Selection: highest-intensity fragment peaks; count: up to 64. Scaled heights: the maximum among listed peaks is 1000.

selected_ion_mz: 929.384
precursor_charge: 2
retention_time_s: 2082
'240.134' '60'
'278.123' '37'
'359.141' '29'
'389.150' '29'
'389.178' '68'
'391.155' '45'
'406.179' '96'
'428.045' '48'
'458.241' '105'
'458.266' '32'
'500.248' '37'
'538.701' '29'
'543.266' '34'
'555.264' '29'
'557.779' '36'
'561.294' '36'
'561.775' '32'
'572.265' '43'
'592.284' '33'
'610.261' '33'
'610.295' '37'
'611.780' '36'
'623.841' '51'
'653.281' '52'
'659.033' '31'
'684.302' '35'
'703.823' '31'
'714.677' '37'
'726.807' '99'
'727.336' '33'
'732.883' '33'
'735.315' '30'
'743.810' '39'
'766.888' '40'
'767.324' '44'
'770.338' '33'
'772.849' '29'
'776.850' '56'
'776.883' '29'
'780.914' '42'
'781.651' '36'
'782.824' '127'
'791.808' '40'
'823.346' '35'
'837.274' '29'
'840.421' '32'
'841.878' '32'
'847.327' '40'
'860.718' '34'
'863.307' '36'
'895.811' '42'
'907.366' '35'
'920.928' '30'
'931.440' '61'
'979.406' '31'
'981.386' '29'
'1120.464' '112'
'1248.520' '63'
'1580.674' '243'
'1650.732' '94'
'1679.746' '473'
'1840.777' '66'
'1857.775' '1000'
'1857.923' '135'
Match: KEAENC(+57.02)DC(+57.02)LQGFQVC(+57.02) (65%); else none of these (35%)
Neutral mass: 1856.753 Da
Peak assignments:
ion	m/z
y2 +VC(+57.02)	278.123
y3 +Q	406.179
y5 +GF	610.261
b5	572.265
b7 +C(+57.02)D	847.327
b9 +C(+57.02)L	1120.464
b10 +Q	1248.520
b11++ +G	653.281
b12++ +F	726.807
b13 +Q	1580.674
b14 +V	1679.746
y3-NH3	389.150
b2-H2O	240.134
p	1857.775

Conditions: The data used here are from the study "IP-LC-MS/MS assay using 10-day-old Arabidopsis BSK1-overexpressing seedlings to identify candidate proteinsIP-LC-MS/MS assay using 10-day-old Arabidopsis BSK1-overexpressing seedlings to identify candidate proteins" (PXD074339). Origin (species): Arabidopsis thaliana. Seedling proteins extracted in sucrose/Tris buffer, anti-GFP magnetic bead immunoprecipitation, DTT reduction, iodoacetamide alkylation, trypsin digestion; Easy-nLC 1200 coupled to timsTOF Pro LC-MS/MS. Conditions of this sample: material: seedlings; time: 10 days; extract: anti-GFP immunoprecipitation. The sample was digested using trypsin. Peptides were fragmented with CID and the spectra were recorded on timsTOF Pro.